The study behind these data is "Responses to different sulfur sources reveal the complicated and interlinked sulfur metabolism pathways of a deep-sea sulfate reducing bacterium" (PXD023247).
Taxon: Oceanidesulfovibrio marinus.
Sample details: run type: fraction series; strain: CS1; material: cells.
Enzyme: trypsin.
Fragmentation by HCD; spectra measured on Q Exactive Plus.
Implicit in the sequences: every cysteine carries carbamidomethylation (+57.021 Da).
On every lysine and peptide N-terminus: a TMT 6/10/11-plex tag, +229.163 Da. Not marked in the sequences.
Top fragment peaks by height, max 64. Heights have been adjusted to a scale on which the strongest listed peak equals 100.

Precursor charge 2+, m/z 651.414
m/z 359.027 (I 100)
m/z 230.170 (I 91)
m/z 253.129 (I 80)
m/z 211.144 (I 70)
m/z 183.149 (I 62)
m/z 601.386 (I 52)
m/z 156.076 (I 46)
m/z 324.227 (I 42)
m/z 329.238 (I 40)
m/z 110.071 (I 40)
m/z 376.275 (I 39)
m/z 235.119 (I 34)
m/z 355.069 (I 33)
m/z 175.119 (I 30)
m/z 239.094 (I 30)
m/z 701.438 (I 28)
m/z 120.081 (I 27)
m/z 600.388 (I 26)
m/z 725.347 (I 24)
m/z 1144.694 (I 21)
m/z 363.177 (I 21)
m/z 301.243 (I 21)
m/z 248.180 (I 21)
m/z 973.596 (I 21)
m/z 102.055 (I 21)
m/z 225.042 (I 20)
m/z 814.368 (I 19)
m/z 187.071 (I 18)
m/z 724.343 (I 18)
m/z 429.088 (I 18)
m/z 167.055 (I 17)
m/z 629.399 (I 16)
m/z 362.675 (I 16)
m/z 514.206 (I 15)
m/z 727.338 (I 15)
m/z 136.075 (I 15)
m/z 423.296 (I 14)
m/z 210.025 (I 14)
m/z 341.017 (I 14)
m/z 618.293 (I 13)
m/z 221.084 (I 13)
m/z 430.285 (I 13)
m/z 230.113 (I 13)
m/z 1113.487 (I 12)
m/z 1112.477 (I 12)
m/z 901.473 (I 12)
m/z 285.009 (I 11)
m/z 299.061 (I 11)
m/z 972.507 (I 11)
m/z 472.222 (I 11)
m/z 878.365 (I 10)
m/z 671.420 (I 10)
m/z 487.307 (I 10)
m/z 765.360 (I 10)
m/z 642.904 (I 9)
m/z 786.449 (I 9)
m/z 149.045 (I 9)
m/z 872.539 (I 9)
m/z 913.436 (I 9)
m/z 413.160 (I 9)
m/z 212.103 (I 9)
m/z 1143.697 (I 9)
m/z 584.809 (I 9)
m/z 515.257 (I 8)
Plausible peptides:
- VTGLTPQK (confident, 98%)
Molecular formula: C53[13C]8H106N12[15N]2O16
Theoretical neutral mass: 1300.8120 Da
Explained intensity: 22%
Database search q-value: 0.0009
From protein: Flavin reductase family protein (DQK91_03870, A0A6P1ZL31)
Fragment ions: 376.275: y1 +K | 601.386: y3 +PQ | 872.539: y6 +GLT | 329.238: b1 +V | 430.285: b2 +T | 487.307: b3 +G | 600.388: b4 +L | 701.438: b5 +T | 301.243: a1 | 642.904: parent-17(2+) | 230.170: whole tag